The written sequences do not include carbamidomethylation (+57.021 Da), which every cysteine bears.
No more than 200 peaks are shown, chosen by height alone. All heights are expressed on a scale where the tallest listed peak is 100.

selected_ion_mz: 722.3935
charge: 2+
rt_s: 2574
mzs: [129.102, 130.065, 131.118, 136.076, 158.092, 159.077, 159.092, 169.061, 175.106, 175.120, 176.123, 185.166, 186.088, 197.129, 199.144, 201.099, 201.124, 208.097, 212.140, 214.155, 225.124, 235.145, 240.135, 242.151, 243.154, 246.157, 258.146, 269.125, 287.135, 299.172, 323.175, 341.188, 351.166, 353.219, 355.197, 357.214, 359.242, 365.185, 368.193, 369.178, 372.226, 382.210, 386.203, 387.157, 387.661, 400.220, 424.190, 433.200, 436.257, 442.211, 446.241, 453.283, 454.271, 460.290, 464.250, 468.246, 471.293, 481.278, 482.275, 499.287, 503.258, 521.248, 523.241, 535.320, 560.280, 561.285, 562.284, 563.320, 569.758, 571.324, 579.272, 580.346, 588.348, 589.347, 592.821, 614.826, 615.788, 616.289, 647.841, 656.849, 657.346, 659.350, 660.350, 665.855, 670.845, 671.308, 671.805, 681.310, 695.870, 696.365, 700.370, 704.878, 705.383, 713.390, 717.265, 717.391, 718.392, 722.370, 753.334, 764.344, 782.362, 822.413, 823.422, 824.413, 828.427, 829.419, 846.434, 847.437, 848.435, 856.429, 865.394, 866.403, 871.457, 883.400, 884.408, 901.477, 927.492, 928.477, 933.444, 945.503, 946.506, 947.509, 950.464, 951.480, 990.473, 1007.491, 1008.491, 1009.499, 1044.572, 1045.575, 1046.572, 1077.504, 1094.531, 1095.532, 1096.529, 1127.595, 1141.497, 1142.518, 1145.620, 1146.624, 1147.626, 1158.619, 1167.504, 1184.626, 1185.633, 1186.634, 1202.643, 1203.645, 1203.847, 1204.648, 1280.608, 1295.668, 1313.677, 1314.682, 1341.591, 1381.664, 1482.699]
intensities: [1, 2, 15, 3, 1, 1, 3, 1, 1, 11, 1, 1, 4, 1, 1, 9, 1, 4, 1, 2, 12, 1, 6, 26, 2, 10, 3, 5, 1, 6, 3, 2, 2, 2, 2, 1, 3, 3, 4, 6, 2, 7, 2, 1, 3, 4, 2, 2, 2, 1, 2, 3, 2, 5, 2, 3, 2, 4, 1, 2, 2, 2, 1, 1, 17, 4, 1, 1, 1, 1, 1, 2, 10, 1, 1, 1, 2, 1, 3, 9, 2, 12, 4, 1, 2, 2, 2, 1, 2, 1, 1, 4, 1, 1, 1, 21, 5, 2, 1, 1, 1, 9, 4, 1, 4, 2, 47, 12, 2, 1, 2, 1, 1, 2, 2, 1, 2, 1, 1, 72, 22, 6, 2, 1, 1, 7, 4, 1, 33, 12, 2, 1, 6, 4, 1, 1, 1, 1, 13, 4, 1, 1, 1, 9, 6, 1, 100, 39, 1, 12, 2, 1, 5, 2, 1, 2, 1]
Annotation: y(1) +R = 175.120 | y(2) +A = 246.157 | y(3) +L = 359.242 | y(4) +T = 460.290 | y(5) +Q = 588.348 | y(6) +E = 717.391 | y(7) +E = 846.434 | y(8) +V = 945.503 | y(9) +V = 1044.572 | y(10) +T = 1145.620 | y(11) +G = 1202.643 | y(12)^2+ +Q = 665.855 | b(2) +LQ = 242.151 | b(3) +G = 299.172 | b(4) +T = 400.220 | b(5) +V = 499.287 | y(1)-17 = 158.092 | y(5)-17 = 571.324 | y(6)-17 = 700.370 | y(7)-18 = 828.427 | y(8)-18 = 927.492 | y(8)-17 = 928.477 | y(8)-18^2+ = 464.250 | y(11)-18 = 1184.626 | y(11)-18^2+ = 592.821 | y(12)-17 = 1313.677 | y(12)-18^2+ = 656.849 | b(2)-17 = 225.124 | b(4)-18 = 382.210 | b(5)-18 = 481.278 | b(6)-18 = 580.346 | a(2) = 214.155 | a(4) = 372.226 | a(5) = 471.293 | precursor-18^2+ = 713.390 | internal-GT = 159.077 | internal-QG = 186.088 | internal-VV = 199.144 | internal-TV = 201.124 | internal-GTV-18 = 240.135 | internal-GTV = 258.146 | internal-QGT-18 = 269.125 | internal-QGT = 287.135 | internal-GTVV = 357.214 | internal-QGTV = 386.203 | y(1) M+1 = 176.123 | b(2) M+1 = 243.154 | y(5) M+1 = 589.347 | y(12)-18^2+ M+1 = 657.346 | y(6) M+1 = 718.392 | y(7) M+1 = 847.437 | y(7) M+2 = 848.435 | y(8) M+1 = 946.506 | y(8) M+2 = 947.509 | y(9) M+1 = 1045.575 | y(9) M+2 = 1046.572 | y(10) M+1 = 1146.624 | y(10) M+2 = 1147.626 | y(11)-18 M+1 = 1185.633 | y(11)-18 M+2 = 1186.634 | y(11) M+1 = 1203.645 | y(11) M+2 = 1204.648 | y(12)-17 M+1 = 1314.682
Top hit: LQGTVVEEQTLAR
Match probability: 99%
Modified residues: none | Calculated monoisotopic mass: 1442.7729 Da | Matched intensity: 73% | Precursor neutral mass: 1442.772 Da

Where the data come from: For digestion, trypsin was used. Data were collected with HCD fragmentation on Q Exactive.